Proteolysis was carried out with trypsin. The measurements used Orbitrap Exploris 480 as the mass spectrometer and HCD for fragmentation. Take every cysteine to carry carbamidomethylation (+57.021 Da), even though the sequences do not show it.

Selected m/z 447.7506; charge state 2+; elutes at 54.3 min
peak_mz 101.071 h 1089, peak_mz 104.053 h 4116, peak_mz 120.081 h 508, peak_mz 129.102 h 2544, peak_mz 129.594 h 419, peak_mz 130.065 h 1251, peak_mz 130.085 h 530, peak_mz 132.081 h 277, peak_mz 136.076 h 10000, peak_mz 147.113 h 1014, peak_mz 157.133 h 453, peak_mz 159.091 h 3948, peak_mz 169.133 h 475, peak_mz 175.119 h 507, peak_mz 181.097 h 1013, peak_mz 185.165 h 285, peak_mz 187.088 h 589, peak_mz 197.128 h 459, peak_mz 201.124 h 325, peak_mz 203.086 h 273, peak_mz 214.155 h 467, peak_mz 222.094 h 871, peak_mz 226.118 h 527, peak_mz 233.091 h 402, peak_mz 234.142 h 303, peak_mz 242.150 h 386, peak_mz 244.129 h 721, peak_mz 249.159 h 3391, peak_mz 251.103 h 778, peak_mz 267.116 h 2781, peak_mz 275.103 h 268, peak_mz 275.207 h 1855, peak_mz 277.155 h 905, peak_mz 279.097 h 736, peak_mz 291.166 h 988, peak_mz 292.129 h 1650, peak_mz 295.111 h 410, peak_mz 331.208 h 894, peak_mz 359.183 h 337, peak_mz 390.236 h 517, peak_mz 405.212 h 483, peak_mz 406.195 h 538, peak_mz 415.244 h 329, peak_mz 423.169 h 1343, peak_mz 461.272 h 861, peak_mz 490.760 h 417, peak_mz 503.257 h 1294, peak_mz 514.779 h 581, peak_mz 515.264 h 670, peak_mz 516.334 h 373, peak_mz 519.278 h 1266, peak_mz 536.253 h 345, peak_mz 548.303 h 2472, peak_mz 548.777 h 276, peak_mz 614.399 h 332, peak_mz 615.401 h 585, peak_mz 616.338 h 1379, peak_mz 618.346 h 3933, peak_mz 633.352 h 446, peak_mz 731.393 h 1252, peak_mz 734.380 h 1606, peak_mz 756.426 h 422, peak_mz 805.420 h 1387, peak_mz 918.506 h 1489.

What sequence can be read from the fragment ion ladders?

The uncharged mass of the precursor at m/z 447.7506 (2+) is 893.487 Da.

y series, reading in from the C-terminus, initial value water plus a proton (19.018):
y1 147.113: +128.095 = K
y2 234.142: +87.029 = S
y3 291.166: +57.024 = G
y4 406.195: +115.029 = D
y5 519.278: +113.083 = L/I
y6 618.346: +99.068 = V
From: last y ion; to: whole peptide (MH+); difference: 276.15 = possibly L/I + Y

Sequence with mass gaps: {276.15}VLDGSK. Any L could be I.

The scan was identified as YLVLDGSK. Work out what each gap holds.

YL weighs 276.147, for the gap of 276.15.
Whole peptide: calculated 893.486 Da, measured 893.487.

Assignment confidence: 0.99
Fragment matches: 147.113 y1; 234.142 y2; 291.166 y3; 406.195 y4; 519.278 y5; 618.346 y6; 277.155 b2; 129.102 y1-H2O; 130.085 y1-NH3; 249.159 a2; 136.076 immonium Y